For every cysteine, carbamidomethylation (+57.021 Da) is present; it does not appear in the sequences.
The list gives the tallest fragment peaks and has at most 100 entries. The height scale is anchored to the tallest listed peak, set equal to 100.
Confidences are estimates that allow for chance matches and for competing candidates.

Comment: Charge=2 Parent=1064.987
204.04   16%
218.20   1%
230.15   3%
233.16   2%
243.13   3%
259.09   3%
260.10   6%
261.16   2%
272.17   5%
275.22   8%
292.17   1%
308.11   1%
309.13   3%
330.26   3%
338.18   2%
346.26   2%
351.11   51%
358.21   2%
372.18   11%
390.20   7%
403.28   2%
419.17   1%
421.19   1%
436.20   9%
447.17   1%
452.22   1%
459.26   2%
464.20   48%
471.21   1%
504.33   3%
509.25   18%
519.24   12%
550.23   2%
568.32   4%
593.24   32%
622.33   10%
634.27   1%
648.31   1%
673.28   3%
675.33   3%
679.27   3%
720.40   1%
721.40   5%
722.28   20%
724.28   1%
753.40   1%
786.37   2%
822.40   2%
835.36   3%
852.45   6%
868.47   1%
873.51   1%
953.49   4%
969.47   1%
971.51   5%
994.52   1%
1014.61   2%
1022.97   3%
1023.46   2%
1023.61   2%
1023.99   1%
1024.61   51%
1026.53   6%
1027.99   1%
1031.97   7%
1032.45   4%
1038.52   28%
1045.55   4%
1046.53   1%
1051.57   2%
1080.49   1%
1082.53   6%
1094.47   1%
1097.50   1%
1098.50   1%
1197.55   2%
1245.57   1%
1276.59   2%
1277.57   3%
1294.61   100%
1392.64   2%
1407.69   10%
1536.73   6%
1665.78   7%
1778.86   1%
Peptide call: (carb)-CFIEEIPDETMVIGNYR - confident
Modifications: carbamylation on the N-terminus; Theoretical neutral mass: 2127.9605 Da; Share of listed intensity explained: 66%; Precursor neutral mass: 2127.959 Da
Assigned peaks: 338.18 -> y2, 452.22 -> y3, 509.25 -> y4, 622.33 -> y5, 721.40 -> y6, 953.49 -> y8, 1082.53 -> y9, 1197.55 -> y10, 1294.61 -> y11, 1407.69 -> y12, 1536.73 -> y13, 1665.78 -> y14, 1778.86 -> y15, 204.04 -> b1, 351.11 -> b2, 464.20 -> b3, 593.24 -> b4, 722.28 -> b5, 835.36 -> b6, 1276.59 -> y11-H2O, 1277.57 -> y11-NH3, 436.20 -> a3, 233.16 -> internal FI-CO, 243.13 -> internal IE, 259.09 -> internal EE, 261.16 -> internal FI, 372.18 -> internal IEE, 390.20 -> internal FIE, 519.24 -> internal FIEE, 673.28 -> internal PDETMV

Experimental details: Organism(s): Homo sapiens. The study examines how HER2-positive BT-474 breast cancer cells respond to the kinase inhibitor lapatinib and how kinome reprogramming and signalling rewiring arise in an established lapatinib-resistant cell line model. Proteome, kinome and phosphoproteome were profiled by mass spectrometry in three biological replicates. The sample: strain: BT-474; material: cultured breast cancer cells; extract: full proteome, hydrophilic strong anion exchange fractionation; fraction: 23. Protein digestion was performed with trypsin. Note that fragmentation was by HCD.